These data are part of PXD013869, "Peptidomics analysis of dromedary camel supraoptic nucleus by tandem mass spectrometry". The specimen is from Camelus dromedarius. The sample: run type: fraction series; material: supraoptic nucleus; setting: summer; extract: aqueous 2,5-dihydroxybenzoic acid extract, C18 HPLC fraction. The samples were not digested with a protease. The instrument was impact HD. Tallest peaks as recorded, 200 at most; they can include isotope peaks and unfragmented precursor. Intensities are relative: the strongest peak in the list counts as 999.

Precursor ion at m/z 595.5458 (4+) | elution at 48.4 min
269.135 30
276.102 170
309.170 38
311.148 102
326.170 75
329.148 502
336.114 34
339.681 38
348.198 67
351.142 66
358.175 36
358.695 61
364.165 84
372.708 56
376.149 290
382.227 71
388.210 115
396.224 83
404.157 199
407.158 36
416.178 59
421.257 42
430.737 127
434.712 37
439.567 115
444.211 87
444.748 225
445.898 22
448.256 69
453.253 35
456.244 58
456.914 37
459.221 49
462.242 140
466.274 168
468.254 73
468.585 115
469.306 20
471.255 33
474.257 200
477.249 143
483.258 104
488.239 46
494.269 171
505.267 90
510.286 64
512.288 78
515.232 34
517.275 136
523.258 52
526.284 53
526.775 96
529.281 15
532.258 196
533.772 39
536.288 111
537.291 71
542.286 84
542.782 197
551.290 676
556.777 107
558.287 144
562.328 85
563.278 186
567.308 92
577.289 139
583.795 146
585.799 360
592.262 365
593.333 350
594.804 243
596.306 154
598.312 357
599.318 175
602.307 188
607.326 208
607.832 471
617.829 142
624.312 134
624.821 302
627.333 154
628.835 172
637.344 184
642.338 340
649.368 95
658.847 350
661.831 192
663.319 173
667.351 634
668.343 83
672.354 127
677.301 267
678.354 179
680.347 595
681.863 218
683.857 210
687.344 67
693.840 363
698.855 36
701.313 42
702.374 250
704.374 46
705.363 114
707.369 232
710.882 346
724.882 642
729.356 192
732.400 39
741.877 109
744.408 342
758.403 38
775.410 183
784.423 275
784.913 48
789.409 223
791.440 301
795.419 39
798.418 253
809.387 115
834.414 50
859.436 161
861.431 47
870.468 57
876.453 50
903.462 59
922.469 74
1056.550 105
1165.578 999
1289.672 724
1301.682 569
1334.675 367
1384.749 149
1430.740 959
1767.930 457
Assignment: KHSLPDLPYDYGALEPHINAE (prob. 90%)
Explained intensity: 12% | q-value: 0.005 | From protein: Superoxide dismutase (MnSOD, A0A0E3Z5I3) | Residues: 25-45 | Measured neutral mass: 2378.154 Da
Marked peaks: 680.347 y6, 693.840 b12++, 791.440 b7, 444.748 b8++, 729.356 b13++, 678.354 b6, 663.319 y6-NH3, 466.274 b4, 583.795 b10++, 517.275 b9-H2O++, 809.387 y7, 396.224 b7++, 922.469 y8, 870.468 b8-H2O, 526.284 b9++, 488.239 y9-H2O++, 339.681 b6++